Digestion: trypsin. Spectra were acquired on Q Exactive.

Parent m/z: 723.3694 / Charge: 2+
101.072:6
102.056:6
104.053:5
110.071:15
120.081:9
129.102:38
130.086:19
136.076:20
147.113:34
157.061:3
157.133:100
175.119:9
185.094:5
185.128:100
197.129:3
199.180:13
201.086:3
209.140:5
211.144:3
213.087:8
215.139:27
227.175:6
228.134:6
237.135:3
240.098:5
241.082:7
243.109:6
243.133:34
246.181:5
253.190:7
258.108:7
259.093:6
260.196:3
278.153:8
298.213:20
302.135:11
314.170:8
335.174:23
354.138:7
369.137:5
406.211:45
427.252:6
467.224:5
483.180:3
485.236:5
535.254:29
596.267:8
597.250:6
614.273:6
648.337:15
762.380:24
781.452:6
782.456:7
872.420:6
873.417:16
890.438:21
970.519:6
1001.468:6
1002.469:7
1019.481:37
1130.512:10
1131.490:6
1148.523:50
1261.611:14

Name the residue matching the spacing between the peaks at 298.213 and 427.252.
Delta = 129.039; match: glutamate (E) (residue mass 129.043).

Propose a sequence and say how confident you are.
ALIEEQNLEAGMK
Estimated probability: 0.99

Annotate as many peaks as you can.
185.128 is b2, 157.133 is a2, 1148.523 is y10, 406.211 is y4, 129.102 is y1-H2O, 1019.481 is y9, 147.113 is y1, 243.133 is internal IE, 535.254 is y5, 215.139 is internal IE-CO, 762.380 is y7, 335.174 is y3, 890.438 is y8, 298.213 is b3, 130.086 is y1-NH3, 873.417 is y8-NH3, 648.337 is y6, 1261.611 is y11, 199.180 is internal LI-CO, 1130.512 is y10-H2O, 278.153 is y2, 314.170 is internal LEA, 241.082 is internal EE-H2O, 258.108 is internal EQ, 1002.469 is y9-H2O 13C, 259.093 is internal EE, 227.175 is internal LI, 243.109 is internal QN, 228.134 is internal NL, 101.072 is immonium Q, 872.420 is y8-H2O, 1131.490 is y10-NH3, 1001.468 is y9-H2O, 427.252 is b4, 102.056 is immonium E, 240.098 is internal EQ-H2O, 104.053 is immonium M, 485.236 is internal EQNL, 201.086 is internal EA

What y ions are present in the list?
y1, y2, y3, y4, y5, y6, y7, y8, y9, y10 and y11.